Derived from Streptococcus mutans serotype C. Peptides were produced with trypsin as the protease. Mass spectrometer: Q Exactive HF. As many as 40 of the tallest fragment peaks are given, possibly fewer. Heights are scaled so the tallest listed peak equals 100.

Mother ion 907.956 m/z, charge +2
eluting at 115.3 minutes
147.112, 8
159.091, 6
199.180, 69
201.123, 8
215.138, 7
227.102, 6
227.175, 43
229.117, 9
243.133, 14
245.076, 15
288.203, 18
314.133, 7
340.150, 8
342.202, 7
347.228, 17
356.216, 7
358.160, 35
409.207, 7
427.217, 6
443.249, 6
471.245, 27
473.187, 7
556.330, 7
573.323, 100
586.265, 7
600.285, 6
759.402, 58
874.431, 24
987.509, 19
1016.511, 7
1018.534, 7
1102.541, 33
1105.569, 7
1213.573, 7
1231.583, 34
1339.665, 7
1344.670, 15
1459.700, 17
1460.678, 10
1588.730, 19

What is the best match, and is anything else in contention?
LLEDLEDLDWPESIK [firm]

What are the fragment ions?
147.112 (y1), 159.091 (imm. W), 199.180 (a2), 201.123 (internal SI), 215.138 (internal LE-CO), 227.102 (internal PE), 227.175 (b2), 229.117 (internal DL), 243.133 (internal LE), 245.076 (internal ED), 314.133 (internal PES), 340.150 (internal LED-H2O), 347.228 (y3), 356.216 (b3), 358.160 (internal LED), 427.217 (internal PESI), 443.249 (a4), 471.245 (b4), 473.187 (internal DLED), 573.323 (y5), 759.402 (y6), 874.431 (y7), 987.509 (y8), 1102.541 (y9), 1213.573 (y10-H2O), 1231.583 (y10), 1344.670 (y11), 1459.700 (y12), 1588.730 (y13)

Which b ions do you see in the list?
b2, b3 and b4.